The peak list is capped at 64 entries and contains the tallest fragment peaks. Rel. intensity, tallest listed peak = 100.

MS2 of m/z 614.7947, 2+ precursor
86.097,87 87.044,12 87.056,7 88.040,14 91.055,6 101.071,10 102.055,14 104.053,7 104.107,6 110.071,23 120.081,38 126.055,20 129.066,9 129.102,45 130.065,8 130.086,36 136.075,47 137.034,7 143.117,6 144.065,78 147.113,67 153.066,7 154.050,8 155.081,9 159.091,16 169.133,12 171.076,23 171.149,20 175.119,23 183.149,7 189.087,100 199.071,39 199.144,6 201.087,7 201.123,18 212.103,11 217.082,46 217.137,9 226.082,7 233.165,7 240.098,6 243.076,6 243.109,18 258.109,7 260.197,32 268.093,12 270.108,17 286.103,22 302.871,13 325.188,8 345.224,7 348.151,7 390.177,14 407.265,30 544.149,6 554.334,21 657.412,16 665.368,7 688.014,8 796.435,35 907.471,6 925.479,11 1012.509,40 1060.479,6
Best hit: DTSENQFFLK [confident, 99%]
PTMs: none; Formula: C55H81N13O19; Calculated mass: 1227.5772 Da; Explained intensity: 58%; Bonds covered: 7 of 9; Protein: Ig heavy chain V region MOPC 315 (P01822); Protein positions: 91-100; Organism: Mus musculus; Observed mass: 1227.575 Da
Assignments:
86.097,87(imm. L/I) 87.044,12(none) 87.056,7(imm. N) 88.040,14(a1+) 91.055,6(none) 101.071,10(imm. Q) 102.055,14(imm. E) 104.053,7(none) 104.107,6(none) 110.071,23(none) 120.081,38(imm. F) 126.055,20(none) 129.066,9(none) 129.102,45(y1-H2O+) 130.065,8(none) 130.086,36(y1-NH3+) 136.075,47(none) 137.034,7(none) 143.117,6(none) 144.065,78(none) 147.113,67(y1+) 153.066,7(none) 154.050,8(none) 155.081,9(none) 159.091,16(none) 169.133,12(none) 171.076,23(none) 171.149,20(none) 175.119,23(none) 183.149,7(none) 189.087,100(a2+) 199.071,39(b2-H2O+) 199.144,6(none) 201.087,7(none) 201.123,18(none) 212.103,11(none) 217.082,46(b2+) 217.137,9(none) 226.082,7(none) 233.165,7(none) 240.098,6(none) 243.076,6(none) 243.109,18(int. NQ) 258.109,7(none) 260.197,32(y2+) 268.093,12(none) 270.108,17(none) 286.103,22(b3-H2O+) 302.871,13(none) 325.188,8(none) 345.224,7(none) 348.151,7(none) 390.177,14(int. NQF) 407.265,30(y3+) 544.149,6(none) 554.334,21(y4+) 657.412,16(none) 665.368,7(y5-NH3+) 688.014,8(none) 796.435,35(y6+) 907.471,6(y7-H2O+) 925.479,11(y7+) 1012.509,40(y8+) 1060.479,6(none)

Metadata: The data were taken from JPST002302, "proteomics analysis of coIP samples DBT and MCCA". Origin (species): Mus musculus. Recorded for this sample: genotype: wild type; treatment: IgG control pull-down. Protein digestion was performed with trypsin. Tandem mass spectra were obtained on Q Exactive by means of HCD fragmentation.